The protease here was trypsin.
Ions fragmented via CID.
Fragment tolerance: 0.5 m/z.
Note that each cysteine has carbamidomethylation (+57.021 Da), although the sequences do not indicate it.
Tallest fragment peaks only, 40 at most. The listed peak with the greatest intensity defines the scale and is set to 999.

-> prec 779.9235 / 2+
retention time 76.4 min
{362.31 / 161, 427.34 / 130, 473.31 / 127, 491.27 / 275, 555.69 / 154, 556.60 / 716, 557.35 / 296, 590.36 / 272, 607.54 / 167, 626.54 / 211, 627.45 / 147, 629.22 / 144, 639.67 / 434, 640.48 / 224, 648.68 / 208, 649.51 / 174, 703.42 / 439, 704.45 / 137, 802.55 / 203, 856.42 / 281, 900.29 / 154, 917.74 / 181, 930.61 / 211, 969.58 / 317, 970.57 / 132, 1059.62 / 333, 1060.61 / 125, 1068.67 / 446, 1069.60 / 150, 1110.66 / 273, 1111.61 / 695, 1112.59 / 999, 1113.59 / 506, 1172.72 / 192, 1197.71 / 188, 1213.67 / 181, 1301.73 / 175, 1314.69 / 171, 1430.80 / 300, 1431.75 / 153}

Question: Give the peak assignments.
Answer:
362.31  y3
473.31  y4-H2O
491.27  y4
590.36  y5
629.22  b5
703.42  y6
704.45  y6 iso1
802.55  y7
856.42  b7
930.61  y8
969.58  b8
970.57  b8 iso1
1059.62  y9
1060.61  y9 iso1
1068.67  b9
1069.60  b9 iso1
1172.72  y10
1197.71  b10
1301.73  y11
1430.80  y12
1431.75  y12 iso1

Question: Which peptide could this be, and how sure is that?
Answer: KEEIEQVLVETNK
Confidence: 0.99